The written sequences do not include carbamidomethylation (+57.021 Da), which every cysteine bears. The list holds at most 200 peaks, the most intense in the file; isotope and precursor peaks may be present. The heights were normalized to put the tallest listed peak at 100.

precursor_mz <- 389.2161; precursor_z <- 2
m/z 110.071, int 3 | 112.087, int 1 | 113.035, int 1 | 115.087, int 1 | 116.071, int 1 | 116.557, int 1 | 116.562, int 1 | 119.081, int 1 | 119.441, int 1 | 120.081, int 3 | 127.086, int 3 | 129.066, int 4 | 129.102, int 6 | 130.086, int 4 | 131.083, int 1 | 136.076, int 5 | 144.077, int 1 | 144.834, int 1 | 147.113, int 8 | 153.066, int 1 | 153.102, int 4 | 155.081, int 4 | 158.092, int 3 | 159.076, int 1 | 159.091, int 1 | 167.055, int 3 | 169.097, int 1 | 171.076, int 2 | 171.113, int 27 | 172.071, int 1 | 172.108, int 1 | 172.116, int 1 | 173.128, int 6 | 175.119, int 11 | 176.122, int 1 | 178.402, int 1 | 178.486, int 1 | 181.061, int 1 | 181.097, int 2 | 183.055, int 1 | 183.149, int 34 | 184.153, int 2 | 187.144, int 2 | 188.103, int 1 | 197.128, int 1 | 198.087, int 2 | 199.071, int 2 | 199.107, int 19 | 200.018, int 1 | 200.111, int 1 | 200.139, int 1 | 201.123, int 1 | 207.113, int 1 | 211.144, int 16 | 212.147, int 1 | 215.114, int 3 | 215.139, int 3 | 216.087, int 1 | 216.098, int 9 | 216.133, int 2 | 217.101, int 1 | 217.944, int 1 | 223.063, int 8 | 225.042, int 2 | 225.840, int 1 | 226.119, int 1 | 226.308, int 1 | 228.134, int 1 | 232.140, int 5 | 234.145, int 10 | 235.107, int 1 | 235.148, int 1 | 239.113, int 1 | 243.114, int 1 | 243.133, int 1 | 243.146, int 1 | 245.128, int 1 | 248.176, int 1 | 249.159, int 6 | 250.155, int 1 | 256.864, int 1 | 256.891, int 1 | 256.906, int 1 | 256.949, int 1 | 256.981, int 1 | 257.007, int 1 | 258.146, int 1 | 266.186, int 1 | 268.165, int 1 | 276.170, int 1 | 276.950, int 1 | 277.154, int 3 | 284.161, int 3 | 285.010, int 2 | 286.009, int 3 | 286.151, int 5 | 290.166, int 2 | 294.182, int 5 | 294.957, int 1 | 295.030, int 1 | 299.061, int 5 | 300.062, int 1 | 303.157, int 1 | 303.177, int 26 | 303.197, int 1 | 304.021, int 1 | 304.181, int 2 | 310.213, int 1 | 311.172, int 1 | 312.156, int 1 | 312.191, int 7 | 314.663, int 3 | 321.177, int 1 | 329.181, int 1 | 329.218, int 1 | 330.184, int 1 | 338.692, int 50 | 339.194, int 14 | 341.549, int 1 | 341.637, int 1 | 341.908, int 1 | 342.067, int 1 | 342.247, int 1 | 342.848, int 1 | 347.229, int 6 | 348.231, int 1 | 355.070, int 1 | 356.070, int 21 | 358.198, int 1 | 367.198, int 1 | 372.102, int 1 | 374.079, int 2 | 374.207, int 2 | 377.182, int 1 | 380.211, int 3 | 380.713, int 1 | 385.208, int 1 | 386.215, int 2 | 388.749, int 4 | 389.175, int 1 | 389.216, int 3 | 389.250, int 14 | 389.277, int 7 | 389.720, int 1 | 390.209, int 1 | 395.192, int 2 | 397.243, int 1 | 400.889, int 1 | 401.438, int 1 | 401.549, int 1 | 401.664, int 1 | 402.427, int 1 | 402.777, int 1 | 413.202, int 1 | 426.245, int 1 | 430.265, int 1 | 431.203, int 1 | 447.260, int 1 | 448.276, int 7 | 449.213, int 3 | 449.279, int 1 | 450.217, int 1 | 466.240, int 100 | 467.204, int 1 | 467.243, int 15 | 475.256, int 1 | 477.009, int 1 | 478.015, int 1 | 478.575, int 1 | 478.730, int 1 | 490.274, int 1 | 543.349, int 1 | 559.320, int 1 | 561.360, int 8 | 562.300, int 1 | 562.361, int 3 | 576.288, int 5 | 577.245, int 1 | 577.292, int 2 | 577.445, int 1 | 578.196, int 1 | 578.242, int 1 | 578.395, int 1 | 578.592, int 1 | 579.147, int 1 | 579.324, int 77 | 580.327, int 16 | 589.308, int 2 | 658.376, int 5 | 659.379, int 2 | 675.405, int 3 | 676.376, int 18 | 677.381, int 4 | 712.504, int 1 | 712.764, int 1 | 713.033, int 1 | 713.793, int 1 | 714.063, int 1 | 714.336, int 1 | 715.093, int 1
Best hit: TPLYAGR
Confidence: almost certain
Elemental formula: C35H56N10O10; Calculated monoisotopic mass: 776.4181 Da; Explained intensity: 64%; Cleavages seen: 6 of 6; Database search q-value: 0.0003; Organism: Phaffia rhodozyma; Precursor neutral mass: 776.418 Da
Peak identities: y4 466.240; y5 579.324; y6^2 338.692; internal-PL-28 183.149; a2 171.113; y3 303.177; b2 199.107; y6 676.376; internal-PL 211.144; y5+i 580.327; y4+i 467.243; y6^2+i 339.194; y1 175.119; b3 312.191; internal-LY-28 249.159; y2 232.140; b3-18 294.182; immonium Y 136.076; y3-17 286.151; y6+i 677.381; internal-AG 129.066; p-18^2 380.211; y1-17 158.092; y2-17 215.114; y4-17 449.213; p^2 389.216; internal-LY 277.154; internal-PL-28+i 184.153; y3+i 304.181; b2-18 181.097; internal-PLY 374.207; y5^2 290.166; p-18^2+i 380.713; immonium R-17 112.087; a2+i 172.116; internal-YA-28 207.113; y5-17 562.300; internal-PL+i 212.147; internal-YA 235.107; a4 447.260; b4 475.256; y1+i 176.122; b2+i 200.111; p^2+i 389.720; y4-17+i 450.217

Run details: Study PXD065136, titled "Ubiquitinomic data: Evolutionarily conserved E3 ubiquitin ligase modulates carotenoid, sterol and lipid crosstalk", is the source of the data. The sample was prepared from Phaffia rhodozyma. Sample conditions: strain: CBS 6938; material: cells; time: 12 h culture; extract: K-ε-GG ubiquitin remnant peptide enrichment. The proteins underwent trypsin digestion. Fragmentation was carried out by HCD, with Q Exactive HF-X as the instrument.